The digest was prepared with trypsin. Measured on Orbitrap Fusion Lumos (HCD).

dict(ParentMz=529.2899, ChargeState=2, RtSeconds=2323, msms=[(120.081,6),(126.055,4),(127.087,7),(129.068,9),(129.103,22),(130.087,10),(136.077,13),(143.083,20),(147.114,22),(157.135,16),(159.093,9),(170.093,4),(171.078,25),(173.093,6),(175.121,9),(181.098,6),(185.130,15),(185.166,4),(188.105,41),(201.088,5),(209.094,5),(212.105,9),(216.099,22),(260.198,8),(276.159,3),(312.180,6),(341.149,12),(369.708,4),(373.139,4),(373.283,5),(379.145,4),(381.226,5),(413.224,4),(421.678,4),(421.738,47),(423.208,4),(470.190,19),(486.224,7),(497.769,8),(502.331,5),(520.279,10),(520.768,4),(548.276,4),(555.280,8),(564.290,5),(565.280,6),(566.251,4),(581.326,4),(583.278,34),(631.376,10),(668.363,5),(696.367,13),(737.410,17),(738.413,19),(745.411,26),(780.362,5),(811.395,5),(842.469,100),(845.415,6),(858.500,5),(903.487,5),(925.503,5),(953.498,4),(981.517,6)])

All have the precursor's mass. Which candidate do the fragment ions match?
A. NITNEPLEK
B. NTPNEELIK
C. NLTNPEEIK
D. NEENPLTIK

B.

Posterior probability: 0.90
Ion assignments:
| m/z | ion |
|---|---|
| 842.469 | y_7 |
| 421.738 | y_7^2 |
| 188.105 | a_2 |
| 583.278 | internal PNEEL |
| 745.411 | y_6 |
| 216.099 | b_2 |
| 129.103 | y_1-H2O |
| 147.114 | y_1 |
| 470.190 | internal PNEE |
| 696.367 | internal PNEELI |
| 341.149 | internal PNE |
| 130.087 | y_1-NH3 |
| 631.376 | y_5 |
| 520.279 | precursor-H2O^2 |
| 212.105 | internal PN |
| 260.198 | y_2 |
| 486.224 | internal NEEL |
| 780.362 | b_7-H2O |
| 373.283 | y_3 |
| 502.331 | y_4 |
| 925.503 | y_8-H2O |
| 413.224 | y_7-NH3^2 |
| 520.768 | precursor-NH3^2 |
| 373.139 | internal NEE |